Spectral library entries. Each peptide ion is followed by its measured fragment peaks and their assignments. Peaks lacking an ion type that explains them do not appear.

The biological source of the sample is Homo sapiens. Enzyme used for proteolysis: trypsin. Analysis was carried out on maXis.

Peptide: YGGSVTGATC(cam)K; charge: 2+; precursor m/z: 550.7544
> Peak: 278.115 / 6.4 b(3)
> Peak: 307.140 / 7.1 y(2)
> Peak: 347.137 / 5.2 b(4)-H2O
> Peak: 408.193 / 15.6 y(3)
> Peak: 536.247 / 23.2 y(5)
> Peak: 541.760 / 4.1 parent-H2O++
> Peak: 619.285 / 3.9 y(6)-H2O
> Peak: 637.295 / 100.0 y(6)
> Peak: 736.368 / 30.5 y(7)
> Peak: 823.406 / 10.9 y(8)
> Peak: 862.404 / 5.1 y(9)-H2O
> Peak: 880.419 / 42.2 y(9)
> Peak: 919.445 / 3.6 y(10)-H2O
> Peak: 937.443 / 55.1 y(10)
> Peak: 1100.512 / 25.0 parent
Probability correct: 0.99

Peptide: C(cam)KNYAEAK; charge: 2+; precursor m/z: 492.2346
> Peak: 272.108 / 7.9 b(2)-NH3
> Peak: 310.138 / 8.5 b(5)-H2O++
> Peak: 329.179 / 6.2 y(3)-H2O
> Peak: 418.226 / 15.3 y(4)
> Peak: 478.194 / 16.5 internal NYAE
> Peak: 483.229 / 7.6 parent-H2O++
> Peak: 581.294 / 19.3 y(5)
> Peak: 637.281 / 8.1 b(5)
> Peak: 678.319 / 13.3 y(6)-NH3
> Peak: 695.337 / 100.0 y(6)
> Peak: 766.315 / 8.9 b(6)
Probability correct: 0.99

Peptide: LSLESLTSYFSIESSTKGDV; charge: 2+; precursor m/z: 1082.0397
> Peak: 330.165 / 25.1 internal SLE
> Peak: 443.248 / 24.7 b(4)
> Peak: 519.275 / 21.9 y(5)
> Peak: 530.278 / 34.0 b(5)
> Peak: 625.358 / 38.9 b(6)-H2O
> Peak: 643.373 / 43.1 b(6)
> Peak: 693.341 / 76.4 y(7)
> Peak: 726.405 / 25.1 b(7)-H2O
> Peak: 744.409 / 19.4 b(7)
> Peak: 822.386 / 52.5 y(8)
> Peak: 976.496 / 30.6 b(9)-H2O
> Peak: 1022.497 / 22.6 y(10)
> Peak: 1023.499 / 75.4 b(19)++
> Peak: 1169.584 / 59.3 y(11)
> Peak: 1332.641 / 50.2 y(12)
> Peak: 1419.676 / 58.1 y(13)
> Peak: 1520.709 / 44.8 y(14)
> Peak: 1930.953 / 20.5 b(18)
> Peak: 2045.990 / 100.0 b(19)
Probability correct: 0.99

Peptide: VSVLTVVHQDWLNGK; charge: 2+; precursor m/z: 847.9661
> Peak: 431.263 / 3.9 y(4)
> Peak: 482.298 / 3.3 b(5)-H2O
> Peak: 500.310 / 3.0 b(5)
> Peak: 581.365 / 6.4 b(6)-H2O
> Peak: 599.376 / 3.5 b(6)
> Peak: 617.341 / 5.7 y(5)
> Peak: 680.437 / 2.0 b(7)-H2O
> Peak: 698.442 / 1.7 b(7)
> Peak: 732.374 / 2.5 y(6)
> Peak: 835.509 / 3.2 b(8)
> Peak: 860.433 / 5.0 y(7)
> Peak: 963.562 / 3.7 b(9)
> Peak: 997.485 / 17.0 y(8)
> Peak: 1078.589 / 5.3 b(10)
> Peak: 1096.558 / 14.0 y(9)
> Peak: 1195.626 / 10.3 y(10)
> Peak: 1264.693 / 1.5 b(11)
> Peak: 1296.668 / 16.3 y(11)
> Peak: 1359.748 / 2.3 b(12)-H2O
> Peak: 1377.758 / 3.2 b(12)
> Peak: 1409.750 / 8.7 y(12)
> Peak: 1491.789 / 1.3 b(13)
> Peak: 1595.867 / 1.9 y(14)
> Peak: 1596.870 / 3.6 y(14) 13C
> Peak: 1694.923 / 100.0 parent
Probability correct: 0.99